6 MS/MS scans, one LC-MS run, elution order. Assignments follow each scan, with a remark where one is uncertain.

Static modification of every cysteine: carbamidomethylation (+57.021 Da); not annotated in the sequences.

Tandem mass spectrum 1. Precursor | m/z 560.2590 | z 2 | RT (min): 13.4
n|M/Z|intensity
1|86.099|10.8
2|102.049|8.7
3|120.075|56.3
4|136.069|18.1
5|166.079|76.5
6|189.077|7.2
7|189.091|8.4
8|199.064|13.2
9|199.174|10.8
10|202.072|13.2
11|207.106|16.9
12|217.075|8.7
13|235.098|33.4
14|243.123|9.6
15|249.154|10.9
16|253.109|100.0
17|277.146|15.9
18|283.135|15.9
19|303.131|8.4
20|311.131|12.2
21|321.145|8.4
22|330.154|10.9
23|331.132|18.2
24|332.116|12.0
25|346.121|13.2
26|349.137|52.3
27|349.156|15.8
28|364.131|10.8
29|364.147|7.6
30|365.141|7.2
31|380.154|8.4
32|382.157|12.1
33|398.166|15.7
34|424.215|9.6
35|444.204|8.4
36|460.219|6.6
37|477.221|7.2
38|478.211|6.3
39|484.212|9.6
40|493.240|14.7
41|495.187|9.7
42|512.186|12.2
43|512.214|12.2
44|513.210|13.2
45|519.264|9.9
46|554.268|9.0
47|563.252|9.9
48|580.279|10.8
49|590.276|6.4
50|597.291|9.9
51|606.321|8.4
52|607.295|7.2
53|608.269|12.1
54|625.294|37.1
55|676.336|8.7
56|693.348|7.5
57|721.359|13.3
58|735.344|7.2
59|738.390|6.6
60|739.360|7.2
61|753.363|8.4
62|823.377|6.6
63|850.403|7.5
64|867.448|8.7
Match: NSFYLLESF
Probability correct: 0.99
Peak labels: 86.099 -> immonium L/I, 253.109 -> y2, 321.145 -> a3, 331.132 -> b3-H2O, 332.116 -> b3-NH3, 349.156 -> b3, 364.147 -> y3-H2O, 382.157 -> y3, 398.166 -> int(SFY), 477.221 -> y4-H2O, 484.212 -> a4, 495.187 -> b4-NH3, 512.214 -> b4, 607.295 -> b5-H2O, 608.269 -> b5-NH3, 625.294 -> b5, 721.359 -> b6-NH3, 738.390 -> b6, 753.363 -> y6-H2O, 850.403 -> b7-NH3, 867.448 -> b7

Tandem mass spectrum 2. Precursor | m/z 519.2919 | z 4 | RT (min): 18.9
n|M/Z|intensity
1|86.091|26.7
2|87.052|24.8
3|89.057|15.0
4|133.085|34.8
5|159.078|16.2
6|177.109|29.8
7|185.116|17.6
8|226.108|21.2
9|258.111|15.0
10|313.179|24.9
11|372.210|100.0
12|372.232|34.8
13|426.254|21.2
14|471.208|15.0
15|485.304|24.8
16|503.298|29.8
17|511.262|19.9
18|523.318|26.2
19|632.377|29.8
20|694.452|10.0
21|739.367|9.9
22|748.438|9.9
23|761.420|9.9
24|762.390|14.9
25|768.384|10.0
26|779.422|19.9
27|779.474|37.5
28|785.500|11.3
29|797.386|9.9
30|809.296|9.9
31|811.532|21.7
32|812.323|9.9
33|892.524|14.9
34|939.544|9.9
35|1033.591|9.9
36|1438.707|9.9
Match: IAQLPLTGSTSIIFFLPQK
Probability correct: 0.90
Peak labels: 313.179 -> b3, 372.232 -> y3, 426.254 -> b4, 485.304 -> y4, 503.298 -> y8^2+, 523.318 -> b5, 632.377 -> y5, 762.390 -> y6-NH3, 779.422 -> y6, 892.524 -> y7

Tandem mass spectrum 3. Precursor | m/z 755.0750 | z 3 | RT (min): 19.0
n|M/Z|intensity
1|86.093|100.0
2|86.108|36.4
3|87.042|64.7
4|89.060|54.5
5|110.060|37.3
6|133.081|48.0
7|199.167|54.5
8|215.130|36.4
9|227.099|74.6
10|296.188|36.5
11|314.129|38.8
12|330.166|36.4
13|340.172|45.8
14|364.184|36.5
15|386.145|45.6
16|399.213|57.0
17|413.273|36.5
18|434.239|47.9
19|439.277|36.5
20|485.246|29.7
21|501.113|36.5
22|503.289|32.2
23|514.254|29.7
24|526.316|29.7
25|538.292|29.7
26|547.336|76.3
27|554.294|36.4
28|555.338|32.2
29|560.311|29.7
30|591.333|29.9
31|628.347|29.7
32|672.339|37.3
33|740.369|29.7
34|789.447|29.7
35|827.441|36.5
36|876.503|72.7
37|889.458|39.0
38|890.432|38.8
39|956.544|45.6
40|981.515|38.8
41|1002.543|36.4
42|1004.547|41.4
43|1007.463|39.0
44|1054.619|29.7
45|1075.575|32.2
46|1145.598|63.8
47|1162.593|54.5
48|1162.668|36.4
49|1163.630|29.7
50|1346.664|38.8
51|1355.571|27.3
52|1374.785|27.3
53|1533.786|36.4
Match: LLSVYSPELVSAQSELLSSLK
Probability correct: 0.90
Peak labels: 86.093 -> a1, 296.188 -> b3-H2O, 314.129 -> int(SPE), 330.166 -> int(SEL), 413.273 -> b4, 538.292 -> y10^2+, 547.336 -> y5, 789.447 -> y7, 876.503 -> y8, 889.458 -> b8, 1002.543 -> b9, 1004.547 -> y9, 1075.575 -> y10, 1145.598 -> y11-NH3, 1162.668 -> y11, 1374.785 -> y13

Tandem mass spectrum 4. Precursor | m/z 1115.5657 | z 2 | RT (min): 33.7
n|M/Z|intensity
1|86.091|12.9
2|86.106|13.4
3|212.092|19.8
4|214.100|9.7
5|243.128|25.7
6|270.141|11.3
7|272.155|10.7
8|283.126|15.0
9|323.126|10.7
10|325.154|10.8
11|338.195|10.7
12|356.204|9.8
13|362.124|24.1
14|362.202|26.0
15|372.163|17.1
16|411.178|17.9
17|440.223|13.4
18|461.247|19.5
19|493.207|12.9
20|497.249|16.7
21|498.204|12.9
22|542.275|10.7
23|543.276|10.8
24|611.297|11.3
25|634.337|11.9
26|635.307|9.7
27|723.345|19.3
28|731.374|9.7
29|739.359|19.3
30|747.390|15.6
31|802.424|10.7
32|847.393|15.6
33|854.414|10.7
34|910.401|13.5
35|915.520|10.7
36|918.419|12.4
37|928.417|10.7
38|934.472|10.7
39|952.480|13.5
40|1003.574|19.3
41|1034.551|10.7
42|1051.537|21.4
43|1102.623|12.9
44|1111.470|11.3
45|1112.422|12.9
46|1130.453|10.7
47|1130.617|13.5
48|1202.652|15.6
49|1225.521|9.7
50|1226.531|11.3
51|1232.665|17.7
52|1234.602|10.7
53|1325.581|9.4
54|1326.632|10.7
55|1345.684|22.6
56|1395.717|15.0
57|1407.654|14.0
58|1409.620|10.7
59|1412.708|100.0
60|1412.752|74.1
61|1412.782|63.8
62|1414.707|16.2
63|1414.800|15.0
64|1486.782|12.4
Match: ELLEEIGTNEIEILAQYPR
Probability correct: 0.90
Peak labels: 243.128 -> b2, 272.155 -> y2, 338.195 -> b3-H2O, 356.204 -> b3, 543.276 -> y9-NH3^2+, 634.337 -> y5, 747.390 -> y6, 1102.623 -> y9, 1111.470 -> b10-NH3, 1345.684 -> y11, 1486.782 -> y13-NH3

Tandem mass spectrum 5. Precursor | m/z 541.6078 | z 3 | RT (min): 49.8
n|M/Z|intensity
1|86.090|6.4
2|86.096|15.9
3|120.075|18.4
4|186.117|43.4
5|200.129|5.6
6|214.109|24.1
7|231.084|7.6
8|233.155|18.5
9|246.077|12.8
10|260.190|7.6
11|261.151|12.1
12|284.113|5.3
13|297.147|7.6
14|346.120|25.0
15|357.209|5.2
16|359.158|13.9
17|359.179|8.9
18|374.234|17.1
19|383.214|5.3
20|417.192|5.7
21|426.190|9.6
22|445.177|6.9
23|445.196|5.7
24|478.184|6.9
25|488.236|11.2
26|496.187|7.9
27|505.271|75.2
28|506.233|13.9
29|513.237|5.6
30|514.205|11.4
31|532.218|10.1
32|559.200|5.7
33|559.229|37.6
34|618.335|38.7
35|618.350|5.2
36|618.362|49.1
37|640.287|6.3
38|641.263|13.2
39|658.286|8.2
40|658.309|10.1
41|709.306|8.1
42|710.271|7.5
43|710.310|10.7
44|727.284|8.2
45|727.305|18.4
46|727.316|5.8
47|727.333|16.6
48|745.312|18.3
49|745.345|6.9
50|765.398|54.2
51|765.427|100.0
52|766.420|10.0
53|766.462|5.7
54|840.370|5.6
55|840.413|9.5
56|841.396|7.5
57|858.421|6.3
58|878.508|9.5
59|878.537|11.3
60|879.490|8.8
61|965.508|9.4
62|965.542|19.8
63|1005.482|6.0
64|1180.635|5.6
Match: CVLGVELSFLDENK
Probability correct: 0.55
Other possibilities: CVLGVEISFLDENK, probability 0.20; anything else, probability 0.25
Peak labels (best match): 86.096 -> immonium L/I, 261.151 -> y2, 640.287 -> b6-H2O, 658.309 -> b6, 840.413 -> b8-H2O, 858.421 -> b8, 1005.482 -> b9

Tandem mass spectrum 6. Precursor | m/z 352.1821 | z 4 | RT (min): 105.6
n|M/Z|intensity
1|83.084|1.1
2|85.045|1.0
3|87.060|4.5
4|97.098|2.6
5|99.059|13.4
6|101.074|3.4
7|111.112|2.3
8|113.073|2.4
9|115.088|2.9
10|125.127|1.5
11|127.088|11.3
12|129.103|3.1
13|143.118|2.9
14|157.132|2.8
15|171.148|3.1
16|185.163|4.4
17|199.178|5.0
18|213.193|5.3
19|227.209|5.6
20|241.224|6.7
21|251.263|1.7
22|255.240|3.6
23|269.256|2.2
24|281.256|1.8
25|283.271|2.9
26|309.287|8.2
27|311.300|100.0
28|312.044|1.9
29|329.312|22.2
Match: RYVDSYFSQIK
Probability correct: 0.60
Other possibilities: anything else, probability 0.40
Peak labels: 101.074 -> immonium Q, 129.103 -> y1-H2O

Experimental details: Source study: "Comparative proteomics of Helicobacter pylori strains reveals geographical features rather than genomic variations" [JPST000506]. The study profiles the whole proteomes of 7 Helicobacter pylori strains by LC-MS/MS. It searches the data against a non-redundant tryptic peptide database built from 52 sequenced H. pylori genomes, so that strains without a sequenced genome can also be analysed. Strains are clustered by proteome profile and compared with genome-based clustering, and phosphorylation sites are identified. Digestion enzyme: trypsin.